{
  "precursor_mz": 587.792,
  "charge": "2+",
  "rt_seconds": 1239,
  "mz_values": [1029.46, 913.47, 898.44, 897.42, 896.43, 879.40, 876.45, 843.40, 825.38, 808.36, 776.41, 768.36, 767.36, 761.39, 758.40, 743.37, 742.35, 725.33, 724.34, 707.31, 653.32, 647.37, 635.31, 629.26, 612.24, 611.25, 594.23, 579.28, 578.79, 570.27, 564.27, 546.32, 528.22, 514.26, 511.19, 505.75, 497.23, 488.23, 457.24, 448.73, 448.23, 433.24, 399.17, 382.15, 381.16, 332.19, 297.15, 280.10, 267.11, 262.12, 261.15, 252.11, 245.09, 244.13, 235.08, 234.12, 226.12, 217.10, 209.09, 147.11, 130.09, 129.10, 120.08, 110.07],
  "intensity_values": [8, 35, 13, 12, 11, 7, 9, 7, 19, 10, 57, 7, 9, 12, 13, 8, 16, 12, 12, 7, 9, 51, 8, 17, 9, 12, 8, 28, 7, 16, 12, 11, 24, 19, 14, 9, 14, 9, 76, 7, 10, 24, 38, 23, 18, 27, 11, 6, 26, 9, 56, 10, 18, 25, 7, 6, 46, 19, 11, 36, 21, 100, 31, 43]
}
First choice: FNHETLTANK - very strong
Calculated monoisotopic mass: 1173.5778 Da
Cleavages seen: 9 of 9
Source protein: Uncharacterized protein (Fjoh_2911, A5FFT0)
Protein's organism: Flavobacterium johnsoniae
Neutral mass: 1173.569 Da
Peaks accounted for:
110.07 Imm-H
120.08 Imm-F
129.10 y1-H2O
130.09 y1-NH3
147.11 y1
234.12 a2
244.13 y2-NH3
245.09 b2-NH3
252.11 NH internal
261.15 y2
262.12 b2
267.11 HE internal
332.19 y3
381.16 b3-H2O
382.15 b3-NH3
399.17 b3
433.24 y4
448.23 y8-H2O^2+
448.73 y8-NH3^2+
457.24 y8^2+
505.75 y9-NH3^2+
511.19 b4-NH3
514.26 y9^2+
528.22 b4
546.32 y5
578.79 precursor-H2O^2+
579.28 precursor-NH3^2+
611.25 b5-H2O
612.24 b5-NH3
629.26 b5
647.37 y6
724.34 b6-H2O
742.35 b6
758.40 y7-H2O
776.41 y7
825.38 b7-H2O
843.40 b7
896.43 b8-H2O
913.47 y8

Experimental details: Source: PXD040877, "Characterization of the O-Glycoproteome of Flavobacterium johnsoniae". The sample was sourced from Flavobacterium johnsoniae UW101. Conditions of this sample: strain: UW101; material: soluble fraction; extract: SDS-PAGE gel bands, trypsin digest. enzyme=trypsin. Instrument for these spectra: Orbitrap Fusion Lumos.